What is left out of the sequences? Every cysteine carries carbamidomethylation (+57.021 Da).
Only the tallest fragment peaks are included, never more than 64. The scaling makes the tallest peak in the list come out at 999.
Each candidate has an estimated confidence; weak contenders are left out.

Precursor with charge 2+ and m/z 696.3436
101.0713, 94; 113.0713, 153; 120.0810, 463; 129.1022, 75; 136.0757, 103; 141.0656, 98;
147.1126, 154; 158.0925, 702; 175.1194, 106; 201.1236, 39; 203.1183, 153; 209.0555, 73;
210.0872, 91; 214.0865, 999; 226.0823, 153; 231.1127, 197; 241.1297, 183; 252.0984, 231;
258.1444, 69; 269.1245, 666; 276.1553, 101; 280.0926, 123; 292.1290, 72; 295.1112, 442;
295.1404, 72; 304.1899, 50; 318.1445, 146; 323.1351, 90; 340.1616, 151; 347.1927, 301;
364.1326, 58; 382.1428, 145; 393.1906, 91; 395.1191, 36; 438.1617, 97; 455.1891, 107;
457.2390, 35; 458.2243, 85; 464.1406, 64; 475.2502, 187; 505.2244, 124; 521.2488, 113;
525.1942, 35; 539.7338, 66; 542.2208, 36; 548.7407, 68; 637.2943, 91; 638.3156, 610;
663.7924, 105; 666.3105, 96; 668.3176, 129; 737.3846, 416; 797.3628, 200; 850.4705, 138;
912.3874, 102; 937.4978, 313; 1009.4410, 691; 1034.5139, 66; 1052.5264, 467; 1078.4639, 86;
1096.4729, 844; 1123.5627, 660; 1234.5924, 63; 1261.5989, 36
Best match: [+26.0157]-NQADSLVYQAEK
Probability correct: 0.65
Observed mass: 1390.673 Da
Ions assigned:
147.11: y1 +K
276.16: y2 +E
347.19: y3 +A
475.25: y4 +Q
638.32: y5 +Y
737.38: y6 +V
850.47: y7 +L
937.50: y8 +S
1052.53: y9 +D
1123.56: y10 +A
141.07: b1 +[+26.0157]-N
269.12: b2 +Q
340.16: b3 +A
455.19: b4 +D
542.22: b5 +S
129.10: y1-H2O
258.14: y2-H2O
457.24: y4-H2O
458.22: y4-NH3
1034.51: y9-H2O
1234.59: y11-NH3
252.10: b2-NH3
323.14: b3-NH3
438.16: b4-NH3
525.19: b5-NH3
637.29: b6-H2O
113.07: a1
241.13: a2
201.12: internal SL
292.13: internal YQ
101.07: imm Q
136.08: imm Y

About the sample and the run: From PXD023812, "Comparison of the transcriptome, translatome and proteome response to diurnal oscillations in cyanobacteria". The sample analysed here came from Synechocystis sp. PCC 6803 substr. GT-I. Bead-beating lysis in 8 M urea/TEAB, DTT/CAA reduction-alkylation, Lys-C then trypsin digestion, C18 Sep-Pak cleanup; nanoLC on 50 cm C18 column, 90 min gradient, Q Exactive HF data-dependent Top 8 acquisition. Experimental condition: strain: PCC 6803 substrain GT-I; material: cells; medium: BG-11; setting: turbidostat photobioreactor, artificial day-night light regime, 7% CO2. The digestion used trypsin. MS instrument: Q Exactive HF | fragmentation: HCD.